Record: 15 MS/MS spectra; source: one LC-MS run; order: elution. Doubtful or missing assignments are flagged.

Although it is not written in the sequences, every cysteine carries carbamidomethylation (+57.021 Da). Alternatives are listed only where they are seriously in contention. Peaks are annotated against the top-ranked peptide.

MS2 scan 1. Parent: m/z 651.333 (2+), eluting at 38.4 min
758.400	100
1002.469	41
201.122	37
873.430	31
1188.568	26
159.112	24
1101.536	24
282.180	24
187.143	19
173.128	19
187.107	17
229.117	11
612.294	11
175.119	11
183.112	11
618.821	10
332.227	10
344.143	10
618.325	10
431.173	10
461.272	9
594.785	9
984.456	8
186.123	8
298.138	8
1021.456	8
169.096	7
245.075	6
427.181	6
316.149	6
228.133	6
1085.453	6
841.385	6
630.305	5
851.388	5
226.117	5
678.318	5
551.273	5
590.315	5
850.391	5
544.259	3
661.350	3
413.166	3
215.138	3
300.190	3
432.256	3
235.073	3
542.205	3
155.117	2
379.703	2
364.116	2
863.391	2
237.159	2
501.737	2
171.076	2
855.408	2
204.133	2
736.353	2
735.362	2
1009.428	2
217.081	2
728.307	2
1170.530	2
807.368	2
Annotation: none made
Best hit: no reliable match

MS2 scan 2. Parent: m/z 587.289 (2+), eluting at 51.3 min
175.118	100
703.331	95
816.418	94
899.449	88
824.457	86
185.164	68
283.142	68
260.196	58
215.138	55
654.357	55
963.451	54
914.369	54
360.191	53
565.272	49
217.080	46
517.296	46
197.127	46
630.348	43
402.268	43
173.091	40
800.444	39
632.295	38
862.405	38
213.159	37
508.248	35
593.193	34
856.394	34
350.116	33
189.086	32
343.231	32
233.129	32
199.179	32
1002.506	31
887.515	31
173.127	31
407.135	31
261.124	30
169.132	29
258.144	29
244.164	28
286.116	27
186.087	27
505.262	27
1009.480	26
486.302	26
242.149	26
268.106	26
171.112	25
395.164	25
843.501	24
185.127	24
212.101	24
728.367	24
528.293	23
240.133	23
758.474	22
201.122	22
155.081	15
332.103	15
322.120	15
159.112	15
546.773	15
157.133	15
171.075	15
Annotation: 260.196 = y2+ | 322.120 = a2+ | 332.103 = b2-H2O+ | 350.116 = b2+ | 402.268 = y4+ | 407.135 = b3+ | 517.296 = y5+ | 654.357 = y6+ | 824.457 = y8+ | 914.369 = b8+
Best hit: M(diox)WGLHDAAIK
How sure: medium
Runners-up: MW(diox)GLHDAAIK, very low
Localization is not certain.

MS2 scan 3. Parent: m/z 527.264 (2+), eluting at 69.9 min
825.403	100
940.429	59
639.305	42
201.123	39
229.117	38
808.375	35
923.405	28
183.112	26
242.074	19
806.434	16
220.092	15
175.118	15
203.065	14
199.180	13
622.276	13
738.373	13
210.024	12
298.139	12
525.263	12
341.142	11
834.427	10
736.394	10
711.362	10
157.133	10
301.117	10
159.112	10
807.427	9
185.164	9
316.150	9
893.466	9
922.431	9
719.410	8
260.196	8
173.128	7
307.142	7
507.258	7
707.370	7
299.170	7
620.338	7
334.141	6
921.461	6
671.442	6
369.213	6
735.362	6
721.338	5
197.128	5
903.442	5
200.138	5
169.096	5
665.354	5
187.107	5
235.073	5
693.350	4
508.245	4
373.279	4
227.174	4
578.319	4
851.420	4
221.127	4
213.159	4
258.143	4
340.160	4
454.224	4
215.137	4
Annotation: 175.118 = y1+ | 201.123 = a2+ | 229.117 = b2+ | 298.139 = b3-H2O+ | 316.150 = b3+ | 721.338 = y6-NH3+ | 738.373 = y6+ | 808.375 = b7+ | 825.403 = y7+ | 921.461 = y8-NH3+
Best hit: DISIDEIAR with a sodium ion in place of a proton (+21.982 Da); the site is not settled
How sure: medium
Runners-up: IDSIDEIAR with a sodium ion in place of a proton (+21.982 Da) (unlocalised), very low
Two adjacent residues could be the other way round.

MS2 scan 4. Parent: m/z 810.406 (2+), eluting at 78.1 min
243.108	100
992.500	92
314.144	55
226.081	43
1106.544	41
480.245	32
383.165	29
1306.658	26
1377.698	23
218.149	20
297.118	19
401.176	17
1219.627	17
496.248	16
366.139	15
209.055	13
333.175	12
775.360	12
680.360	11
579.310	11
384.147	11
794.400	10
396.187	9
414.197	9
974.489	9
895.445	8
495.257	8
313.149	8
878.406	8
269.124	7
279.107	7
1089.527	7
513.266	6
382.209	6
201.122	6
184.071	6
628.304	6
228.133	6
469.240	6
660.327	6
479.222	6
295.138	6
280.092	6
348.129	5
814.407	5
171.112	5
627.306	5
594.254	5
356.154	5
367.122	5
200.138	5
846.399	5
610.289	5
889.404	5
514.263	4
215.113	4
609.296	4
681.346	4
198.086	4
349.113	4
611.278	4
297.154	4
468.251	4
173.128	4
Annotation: 171.112 = b2+ | 200.138 = a3+ | 228.133 = b3+ | 297.154 = b4-H2O+ | 314.144 = int AQN | 401.176 = int SAQN | 496.248 = b6-H2O+ | 514.263 = b6+ | 610.289 = b7-H2O+ | 611.278 = b7-NH3+ | 628.304 = b7+ | 814.407 = b9+ | 974.489 = y9-H2O+ | 992.500 = y9+ | 1089.527 = y10-NH3+ | 1106.544 = y10+
Best hit: AVGSAQNVSM(ox)VNTVLN
How sure: low

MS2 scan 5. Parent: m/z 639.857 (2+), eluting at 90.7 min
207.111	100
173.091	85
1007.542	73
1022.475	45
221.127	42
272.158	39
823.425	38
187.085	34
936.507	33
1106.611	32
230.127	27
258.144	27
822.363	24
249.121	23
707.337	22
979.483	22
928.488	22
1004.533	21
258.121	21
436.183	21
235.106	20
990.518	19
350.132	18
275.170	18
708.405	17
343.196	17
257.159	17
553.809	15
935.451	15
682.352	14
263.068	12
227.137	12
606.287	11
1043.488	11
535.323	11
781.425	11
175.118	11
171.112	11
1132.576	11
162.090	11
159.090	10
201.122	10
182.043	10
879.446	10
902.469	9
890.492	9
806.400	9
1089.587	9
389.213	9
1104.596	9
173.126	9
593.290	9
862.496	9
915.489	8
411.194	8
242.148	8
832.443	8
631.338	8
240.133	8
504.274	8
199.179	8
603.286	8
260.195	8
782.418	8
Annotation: 173.091 = b2+ | 242.148 = int AVA | 257.159 = y2-H2O+ | 258.144 = y2-NH3+ | 272.158 = b3+ | 275.170 = y2+ | 343.196 = b4+ | 389.213 = y3+ | 504.274 = y9++ | 553.809 = y10++ | 593.290 = b6+ | 631.338 = prec-NH3++ | 806.400 = y7-NH3+ | 823.425 = y7+ | 862.496 = a9+ | 890.492 = b9+ | 936.507 = y8+ | 990.518 = y9-NH3+ | 1004.533 = b10+ | 1007.542 = y9+ | 1089.587 = y10-NH3+ | 1106.611 = y10+
Best hit: TAVAIDAIINQK, carrying a sodium ion in place of a proton (+21.982 Da) at an undetermined site
How sure: fairly high

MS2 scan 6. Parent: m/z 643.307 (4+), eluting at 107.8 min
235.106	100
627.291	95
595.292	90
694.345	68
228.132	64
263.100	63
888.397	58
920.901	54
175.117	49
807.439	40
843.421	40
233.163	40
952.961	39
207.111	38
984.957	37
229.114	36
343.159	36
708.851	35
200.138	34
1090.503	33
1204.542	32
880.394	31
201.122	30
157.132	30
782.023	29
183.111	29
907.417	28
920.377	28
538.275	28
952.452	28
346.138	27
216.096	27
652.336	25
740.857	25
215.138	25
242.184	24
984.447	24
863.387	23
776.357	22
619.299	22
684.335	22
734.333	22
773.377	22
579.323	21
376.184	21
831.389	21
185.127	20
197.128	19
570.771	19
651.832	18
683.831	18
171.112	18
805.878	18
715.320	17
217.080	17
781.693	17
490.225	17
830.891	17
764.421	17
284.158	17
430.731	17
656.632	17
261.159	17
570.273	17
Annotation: 175.117 = y1+ | 200.138 = a3+ | 228.132 = b3+ | 343.159 = b4+ | 376.184 = int LDF | 490.225 = b5+ | 538.275 = y8-CH4SO++ | 570.273 = y8++ | 570.771 = y8++ isotope | 595.292 = y9-CH4SO++ | 627.291 = y9++ | 651.832 = y10-CH4SO++ | 652.336 = y10-CH4SO++ isotope | 656.632 = y15+++ | 683.831 = y10++ | 684.335 = y10++ isotope | 708.851 = y11-CH4SO++ | 740.857 = y11++ | 781.693 = y18+++ | 782.023 = y18+++ isotope | 907.417 = y6-NH3+ | 952.452 = y15-CH4SO++ | 952.961 = y15-CH4SO++ isotope | 984.447 = y15++ | 984.957 = y15++ isotope | 1090.503 = b10+ | 1204.542 = b11+
Best hit: GGLDFLKDDENINSQPFM(ox)RW(ox)R
How sure: very low
Runners-up: GGLDFLKDDENINSQP(ox)FM(ox)RWR, very low
Localization is not certain.

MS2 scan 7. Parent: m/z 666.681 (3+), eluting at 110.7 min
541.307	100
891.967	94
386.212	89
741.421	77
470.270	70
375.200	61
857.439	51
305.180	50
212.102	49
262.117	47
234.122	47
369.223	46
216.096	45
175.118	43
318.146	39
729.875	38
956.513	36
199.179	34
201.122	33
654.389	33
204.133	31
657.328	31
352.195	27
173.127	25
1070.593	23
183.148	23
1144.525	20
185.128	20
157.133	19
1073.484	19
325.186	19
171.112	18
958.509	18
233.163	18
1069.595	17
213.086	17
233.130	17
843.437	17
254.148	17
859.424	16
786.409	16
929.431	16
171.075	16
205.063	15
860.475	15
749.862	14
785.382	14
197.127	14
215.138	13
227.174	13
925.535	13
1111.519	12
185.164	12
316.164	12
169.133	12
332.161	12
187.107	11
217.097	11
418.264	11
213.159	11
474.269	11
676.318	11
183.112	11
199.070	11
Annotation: 175.118 = y1+ | 199.070 = b2-NH3+ | 216.096 = b2+ | 325.186 = int PNL | 352.195 = y3-NH3+ | 369.223 = y3+ | 470.270 = y4+ | 541.307 = y5+ | 654.389 = y6+ | 729.875 = y14++ | 741.421 = y7+ | 786.409 = y15++ | 843.437 = y16++ | 891.967 = y17++ | 925.535 = y9+ | 1073.484 = b10+ | 1144.525 = b11+
Best hit: TNPNLGLEPDALSLATPPR and a sodium ion in place of a proton (+21.982 Da), position not fixed by the fragments
How sure: fairly high

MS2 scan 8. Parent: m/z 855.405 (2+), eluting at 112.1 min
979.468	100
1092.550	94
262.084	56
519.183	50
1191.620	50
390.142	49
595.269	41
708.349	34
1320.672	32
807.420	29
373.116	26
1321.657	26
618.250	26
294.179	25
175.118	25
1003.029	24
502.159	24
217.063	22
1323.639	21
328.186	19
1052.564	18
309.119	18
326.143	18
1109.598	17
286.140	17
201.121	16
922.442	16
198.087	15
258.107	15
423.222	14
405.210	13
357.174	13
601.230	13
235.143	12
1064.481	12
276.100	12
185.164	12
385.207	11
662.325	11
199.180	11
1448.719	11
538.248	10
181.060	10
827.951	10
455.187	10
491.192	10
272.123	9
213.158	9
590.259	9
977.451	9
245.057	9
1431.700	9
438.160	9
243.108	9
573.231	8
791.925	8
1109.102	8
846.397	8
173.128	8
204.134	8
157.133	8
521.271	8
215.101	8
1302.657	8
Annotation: 272.123 = int GDV | 286.140 = int LGD | 294.179 = y2+ | 328.186 = int DVL | 357.174 = int QEV | 385.207 = int GDVL | 405.210 = y3-H2O+ | 423.222 = y3+ | 538.248 = y4+ | 595.269 = y5+ | 708.349 = y6+ | 807.420 = y7+ | 922.442 = y8+ | 979.468 = y9+
Best hit: MNQEVQGDVLGDEFK via the M+1 peak
How sure: medium
Runners-up: MN(deam)QEVQGDVLGDEFK, very low
Either deamidation, or the instrument picked a heavier isotope.

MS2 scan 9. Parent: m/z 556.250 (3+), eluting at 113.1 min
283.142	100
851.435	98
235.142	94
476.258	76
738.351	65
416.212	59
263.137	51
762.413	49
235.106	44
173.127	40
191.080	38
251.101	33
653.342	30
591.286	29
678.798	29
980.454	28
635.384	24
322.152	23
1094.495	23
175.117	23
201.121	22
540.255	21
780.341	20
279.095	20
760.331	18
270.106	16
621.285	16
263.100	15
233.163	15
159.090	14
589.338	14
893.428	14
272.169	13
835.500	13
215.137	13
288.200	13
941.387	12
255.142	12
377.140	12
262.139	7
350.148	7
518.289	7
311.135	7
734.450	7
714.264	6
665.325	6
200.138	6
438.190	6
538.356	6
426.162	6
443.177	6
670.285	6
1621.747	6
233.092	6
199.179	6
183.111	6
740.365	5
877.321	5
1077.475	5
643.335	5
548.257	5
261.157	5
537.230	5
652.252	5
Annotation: 262.139 = y2+ | 270.106 = int PGD | 283.142 = a2+ | 311.135 = b2+ | 377.140 = int DFN | 416.212 = y4+ | 426.162 = b3+ | 621.285 = y11++ | 670.285 = y12-NH3++ | 678.798 = y12++ | 760.331 = y13++ | 780.341 = y7+ | 893.428 = y8+ | 980.454 = y9+ | 1077.475 = y10-NH3+ | 1094.495 = y10+
Best hit: FYDFNSLNVEPGDK with a sodium ion in place of a proton (+21.982 Da); the site is not settled
How sure: fairly high

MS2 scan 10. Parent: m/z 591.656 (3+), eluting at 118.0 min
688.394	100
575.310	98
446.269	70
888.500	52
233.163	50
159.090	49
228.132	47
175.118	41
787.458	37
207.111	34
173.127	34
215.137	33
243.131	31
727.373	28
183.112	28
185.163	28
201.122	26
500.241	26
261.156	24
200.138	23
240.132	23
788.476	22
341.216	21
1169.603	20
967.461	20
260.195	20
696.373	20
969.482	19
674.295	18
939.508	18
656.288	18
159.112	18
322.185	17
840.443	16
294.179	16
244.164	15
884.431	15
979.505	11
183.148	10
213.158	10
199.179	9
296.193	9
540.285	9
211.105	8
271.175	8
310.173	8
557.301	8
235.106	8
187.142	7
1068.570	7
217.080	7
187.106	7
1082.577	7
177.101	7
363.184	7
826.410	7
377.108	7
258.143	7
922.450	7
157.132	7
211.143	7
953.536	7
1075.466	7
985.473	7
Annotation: 175.118 = y1+ | 240.132 = b2-H2O+ | 258.143 = b2+ | 271.175 = y2-NH3+ | 446.269 = y4+ | 557.301 = y5-H2O+ | 575.310 = y5+ | 656.288 = b6-H2O+ | 674.295 = b6+ | 688.394 = y6+ | 787.458 = y7+ | 884.431 = b8+ | 888.500 = y8+ | 967.461 = b9-H2O+ | 985.473 = b9+
Best hit: EKTGEEPLTVLESAIR via the M+1 peak
How sure: high
Molecular formula: C76H130N20O28

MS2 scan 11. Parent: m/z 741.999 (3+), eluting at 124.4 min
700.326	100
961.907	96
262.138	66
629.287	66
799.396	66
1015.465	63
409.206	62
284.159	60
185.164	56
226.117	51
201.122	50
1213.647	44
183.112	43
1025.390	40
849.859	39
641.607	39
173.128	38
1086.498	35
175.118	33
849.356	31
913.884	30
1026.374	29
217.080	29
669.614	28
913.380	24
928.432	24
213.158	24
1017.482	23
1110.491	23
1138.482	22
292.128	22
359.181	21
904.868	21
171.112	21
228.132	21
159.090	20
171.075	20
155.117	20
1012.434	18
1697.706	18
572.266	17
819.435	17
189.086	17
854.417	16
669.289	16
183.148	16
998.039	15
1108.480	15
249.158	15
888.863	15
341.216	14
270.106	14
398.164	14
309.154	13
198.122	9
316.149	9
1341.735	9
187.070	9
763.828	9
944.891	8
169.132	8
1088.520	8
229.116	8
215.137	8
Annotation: 171.075 = int ST-H2O | 171.112 = int GL | 173.128 = a2+ | 183.112 = b2-H2O+ | 189.086 = int ST | 198.122 = int PQ-CO | 201.122 = b2+ | 217.080 = int SE | 226.117 = int PQ | 228.132 = int VAG | 229.116 = int EV | 262.138 = y2+ | 284.159 = b3-H2O+ | 292.128 = int AGY | 316.149 = int SEV | 409.206 = y3+ | 572.266 = y4+ | 629.287 = y5+ | 641.607 = y18+++ | 700.326 = y6+ | 799.396 = y7+ | 849.356 = y16++ | 849.859 = y16++ isotope | 904.868 = y17-NH3++ | 913.380 = y17++ | 913.884 = y17++ isotope | 928.432 = y8+ | 961.907 = y18++ | 1012.434 = y19++ | 1015.465 = y9+ | 1025.390 = b10+ | 1086.498 = y10+ | 1138.482 = b11+ | 1697.706 = y16+
Best hit: LSTPQGDCSGLASEVAGYFDK with a sodium ion in place of a proton (+21.982 Da) (unlocalised)
How sure: fairly high

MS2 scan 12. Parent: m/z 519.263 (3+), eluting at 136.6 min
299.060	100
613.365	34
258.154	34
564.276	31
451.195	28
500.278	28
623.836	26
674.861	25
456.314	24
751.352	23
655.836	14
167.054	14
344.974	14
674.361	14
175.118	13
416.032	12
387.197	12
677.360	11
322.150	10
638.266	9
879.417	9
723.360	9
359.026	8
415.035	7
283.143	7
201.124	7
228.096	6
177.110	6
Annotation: 175.118 = y1+ | 228.096 = b3-H2O+ | 258.154 = y2-CH4SO+ | 322.150 = y2+ | 387.197 = y3-CH4SO+ | 451.195 = y3+ | 500.278 = y4-CH4SO+ | 564.276 = y4+ | 613.365 = y5-CH4SO+ | 623.836 = y11-CH4SO++ | 638.266 = b7+ | 655.836 = y11++ | 677.360 = y5+ | 723.360 = a8+ | 751.352 = b8+ | 879.417 = b9+
Best hit: GSTGEALLQLLEM(ox)R + a sodium ion in place of a proton (+21.982 Da) (site open)
How sure: fairly high

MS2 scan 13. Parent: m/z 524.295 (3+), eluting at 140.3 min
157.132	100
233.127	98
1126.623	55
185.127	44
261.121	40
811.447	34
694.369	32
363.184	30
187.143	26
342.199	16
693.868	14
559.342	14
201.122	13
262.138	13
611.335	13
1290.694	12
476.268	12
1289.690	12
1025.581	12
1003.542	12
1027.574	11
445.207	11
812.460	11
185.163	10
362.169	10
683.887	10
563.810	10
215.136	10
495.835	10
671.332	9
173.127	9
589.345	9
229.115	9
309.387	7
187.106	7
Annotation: none made
Best hit: unassigned

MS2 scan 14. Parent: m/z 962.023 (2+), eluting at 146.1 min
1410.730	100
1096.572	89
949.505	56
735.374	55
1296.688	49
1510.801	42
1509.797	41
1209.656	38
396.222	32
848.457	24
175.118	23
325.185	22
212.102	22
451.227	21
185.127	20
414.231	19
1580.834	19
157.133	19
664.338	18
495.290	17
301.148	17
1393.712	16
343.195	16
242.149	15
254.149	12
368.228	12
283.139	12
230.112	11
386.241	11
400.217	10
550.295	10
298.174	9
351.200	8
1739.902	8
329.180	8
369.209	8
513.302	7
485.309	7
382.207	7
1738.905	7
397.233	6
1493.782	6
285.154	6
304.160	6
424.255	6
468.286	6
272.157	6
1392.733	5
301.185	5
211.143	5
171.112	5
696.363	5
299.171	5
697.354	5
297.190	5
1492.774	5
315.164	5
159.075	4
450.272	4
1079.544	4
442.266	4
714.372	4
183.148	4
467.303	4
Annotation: 171.112 = b2+ | 175.118 = y1+ | 254.149 = b3-H2O+ | 272.157 = b3+ | 382.207 = b4-H2O+ | 400.217 = b4+ | 485.309 = a5+ | 495.290 = b5-H2O+ | 513.302 = b5+ | 696.363 = y13-H2O++
Best hit: AVTQLGSMLFTRQVSGAR via the M+1 peak
How sure: low

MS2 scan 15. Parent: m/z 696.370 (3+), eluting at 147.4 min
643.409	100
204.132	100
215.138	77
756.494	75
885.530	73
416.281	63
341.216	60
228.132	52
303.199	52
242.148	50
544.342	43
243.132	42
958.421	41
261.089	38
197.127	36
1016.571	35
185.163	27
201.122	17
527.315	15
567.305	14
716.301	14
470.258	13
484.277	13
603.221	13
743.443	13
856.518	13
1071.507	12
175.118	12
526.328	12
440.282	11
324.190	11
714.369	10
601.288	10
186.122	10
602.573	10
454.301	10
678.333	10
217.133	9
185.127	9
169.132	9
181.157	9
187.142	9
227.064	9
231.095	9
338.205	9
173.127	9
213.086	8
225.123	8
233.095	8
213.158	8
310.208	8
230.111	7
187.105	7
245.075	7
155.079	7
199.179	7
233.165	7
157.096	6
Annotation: 157.096 = int VG | 185.163 = int VL-CO | 186.122 = y2-H2O+ | 187.105 = y2-NH3+ | 204.132 = y2+ | 213.086 = int TE-H2O | 213.158 = int VL | 215.138 = a2+ | 225.123 = b2-H2O+ | 227.064 = int ED-H2O | 228.132 = int VQ | 230.111 = int QT | 231.095 = int TE | 233.095 = int ME-CO | 242.148 = int LQ | 243.132 = b2+ | 245.075 = int ED | 261.089 = int ME | 303.199 = y3+ | 338.205 = b3-H2O+ | 341.216 = int VLQ | 416.281 = y4+ | 440.282 = int VQLV | 454.301 = int IVQL | 470.258 = int EIVQ | 484.277 = b4+ | 527.315 = y5-NH3+ | 544.342 = y5+ | 567.305 = b5-H2O+ | 643.409 = y6+ | 714.369 = b6+ | 756.494 = y7+ | 885.530 = y8+ | 958.421 = b8+ | 1016.571 = y9+ | 1071.507 = b9+
Best hit: E(me)VLQTEEDLMEIVQLVGK
How sure: fairly high
Molecular formula: C91H155N21O32S

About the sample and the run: The digesting enzyme was trypsin. Instrument: Q Exactive.